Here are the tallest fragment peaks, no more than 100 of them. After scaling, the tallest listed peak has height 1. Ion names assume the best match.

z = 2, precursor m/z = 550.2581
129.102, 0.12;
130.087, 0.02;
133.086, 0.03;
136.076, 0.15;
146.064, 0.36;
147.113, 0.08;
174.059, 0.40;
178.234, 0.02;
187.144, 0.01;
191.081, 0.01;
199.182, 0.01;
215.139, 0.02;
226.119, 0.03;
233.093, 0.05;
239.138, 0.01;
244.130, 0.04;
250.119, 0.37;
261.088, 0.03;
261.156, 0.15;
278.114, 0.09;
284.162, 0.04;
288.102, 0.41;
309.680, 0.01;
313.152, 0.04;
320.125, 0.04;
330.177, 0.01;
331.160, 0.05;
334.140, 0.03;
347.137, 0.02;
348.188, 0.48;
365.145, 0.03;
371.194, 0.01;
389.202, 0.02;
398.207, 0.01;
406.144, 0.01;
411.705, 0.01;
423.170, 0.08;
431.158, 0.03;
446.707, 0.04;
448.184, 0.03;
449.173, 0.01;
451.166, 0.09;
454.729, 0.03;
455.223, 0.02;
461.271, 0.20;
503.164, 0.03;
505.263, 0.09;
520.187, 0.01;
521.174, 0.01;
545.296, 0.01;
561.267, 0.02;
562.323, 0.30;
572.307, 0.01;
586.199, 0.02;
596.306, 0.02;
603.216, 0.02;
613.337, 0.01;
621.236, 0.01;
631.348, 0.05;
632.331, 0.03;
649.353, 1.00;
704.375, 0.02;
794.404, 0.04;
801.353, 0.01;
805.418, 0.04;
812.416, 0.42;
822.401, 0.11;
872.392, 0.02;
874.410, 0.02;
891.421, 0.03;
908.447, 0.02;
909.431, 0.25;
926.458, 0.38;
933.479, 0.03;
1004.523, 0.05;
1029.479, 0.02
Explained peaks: 147.113: y1, 261.156: y2, 348.188: y3, 461.271: y4, 562.323: y5, 649.353: y6, 812.416: y7, 926.458: y8, 174.059: b1, 288.102: b2, 451.166: b3, 129.102: y1-H2O, 130.087: y1-NH3, 244.130: y2-NH3, 330.177: y3-H2O, 331.160: y3-NH3, 545.296: y5-NH3, 631.348: y6-H2O, 632.331: y6-NH3, 794.404: y7-H2O, 908.447: y8-H2O, 909.431: y8-NH3, 454.729: y8-H2O^2+, 455.223: y8-NH3^2+, 520.187: b4-H2O, 521.174: b4-NH3, 621.236: b5-H2O, 146.064: a1, 423.170: a3, 187.144: int(TI-CO), 215.139: int(TI), 250.119: int(NY-CO), 278.114: int(NY), 347.137: int(NYS-H2O), 365.145: int(NYS), 389.202: int(STIS), 136.076: imm(Y)
Interpretation: (ac)-MNYSTISNK
Chance of being right: 0.99
Formula: C46H74N12O17S
Theoretical neutral mass: 1098.5016 Da
Precursor error: +0.1 ppm
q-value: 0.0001
Protein match: Protein Spindly (LOC113495390, A0A7E5VNI9)
Protein positions: 1-9
Precursor neutral mass: 1098.502 Da
Order not shown by the fragments: none

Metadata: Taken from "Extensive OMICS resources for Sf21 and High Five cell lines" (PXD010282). Species in the dataset: Spodoptera frugiperda and Trichoplusia ni. Recorded for this sample: strain: High Five; material: cells; extract: tryptic peptides, high pH reversed-phase prefractionated; method: MaxQuant Andromeda peak list, HCD FTMS. The protease used was trypsin. Note that fragments of known charge are reported as if singly charged.